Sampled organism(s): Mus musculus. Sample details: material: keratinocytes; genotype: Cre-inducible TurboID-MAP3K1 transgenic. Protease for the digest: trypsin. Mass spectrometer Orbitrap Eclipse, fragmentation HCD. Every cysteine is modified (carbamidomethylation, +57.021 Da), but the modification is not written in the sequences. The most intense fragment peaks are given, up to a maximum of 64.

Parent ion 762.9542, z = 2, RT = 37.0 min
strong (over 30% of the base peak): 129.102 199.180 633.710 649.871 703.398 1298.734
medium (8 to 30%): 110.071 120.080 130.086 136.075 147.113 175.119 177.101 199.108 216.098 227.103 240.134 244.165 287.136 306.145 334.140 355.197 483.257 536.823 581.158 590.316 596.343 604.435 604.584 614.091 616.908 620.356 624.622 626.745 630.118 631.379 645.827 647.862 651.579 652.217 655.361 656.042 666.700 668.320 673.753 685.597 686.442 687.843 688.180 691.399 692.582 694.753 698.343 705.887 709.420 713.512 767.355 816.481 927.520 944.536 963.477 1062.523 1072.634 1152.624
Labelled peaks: 147.113 y1, 590.316 y5, 703.398 y6, 816.481 y7, 944.536 y8, 1072.634 y9, 536.823 y9++, 1298.734 y11, 649.871 y11++, 709.420 b6, 129.102 y1-H2O, 130.086 y1-NH3, 927.520 y8-NH3, 199.180 a2, 355.197 internal-PEK, 483.257 internal-PEKQ, 596.343 internal-PEKQI
What it could be:
#1 LIPEKQILSDQLK | 99%
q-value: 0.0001 | Taxon: Mus musculus | Precursor neutral mass: 1523.894 Da | Residues the ladder does not order: P3-E4, S9-L12